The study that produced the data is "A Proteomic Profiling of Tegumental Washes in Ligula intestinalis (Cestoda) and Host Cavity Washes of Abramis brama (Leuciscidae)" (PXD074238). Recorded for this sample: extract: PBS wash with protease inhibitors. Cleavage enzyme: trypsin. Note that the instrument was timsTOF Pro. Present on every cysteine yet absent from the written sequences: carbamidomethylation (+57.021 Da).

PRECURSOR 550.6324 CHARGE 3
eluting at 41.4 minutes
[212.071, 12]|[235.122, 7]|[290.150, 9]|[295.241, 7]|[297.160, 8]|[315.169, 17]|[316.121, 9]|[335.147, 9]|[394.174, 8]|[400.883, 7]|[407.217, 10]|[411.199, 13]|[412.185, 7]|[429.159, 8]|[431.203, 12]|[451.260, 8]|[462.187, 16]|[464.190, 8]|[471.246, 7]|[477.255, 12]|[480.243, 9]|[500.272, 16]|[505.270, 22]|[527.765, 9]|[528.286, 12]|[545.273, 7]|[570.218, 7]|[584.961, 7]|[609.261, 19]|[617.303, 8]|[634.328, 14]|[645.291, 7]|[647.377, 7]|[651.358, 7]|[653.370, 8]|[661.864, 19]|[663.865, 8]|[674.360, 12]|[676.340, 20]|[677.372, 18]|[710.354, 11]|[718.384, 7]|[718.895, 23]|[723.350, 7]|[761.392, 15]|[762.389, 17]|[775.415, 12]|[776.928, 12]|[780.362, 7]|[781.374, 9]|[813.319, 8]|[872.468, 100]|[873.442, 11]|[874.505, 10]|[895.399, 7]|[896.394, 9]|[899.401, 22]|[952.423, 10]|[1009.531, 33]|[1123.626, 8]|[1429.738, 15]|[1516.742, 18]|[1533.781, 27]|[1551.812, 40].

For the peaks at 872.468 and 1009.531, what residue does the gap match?
Gap 137.063: histidine (H), residue mass 137.059.

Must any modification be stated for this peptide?
No, none.

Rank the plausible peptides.
VNNSLLHPVIVECR 0.99

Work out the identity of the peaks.
m/z 335.147: y2
m/z 464.190: y3
m/z 676.340: y5
m/z 775.415: y6
m/z 872.468: y7
m/z 1009.531: y8
m/z 505.270: y8^2
m/z 661.864: y11^2
m/z 718.895: y12^2
m/z 528.286: b5
m/z 1533.781: y13-NH3
m/z 761.392: b7-NH3
m/z 315.169: NSL internal

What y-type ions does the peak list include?
y2, y3, y5, y6, y7, y8, y11 and y12.

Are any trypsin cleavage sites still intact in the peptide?
No, none.

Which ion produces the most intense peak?
Ion y7 is the peak at m/z 872.468: the last 7 residues (PVIVECR), charge 1+.

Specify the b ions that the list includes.
b5.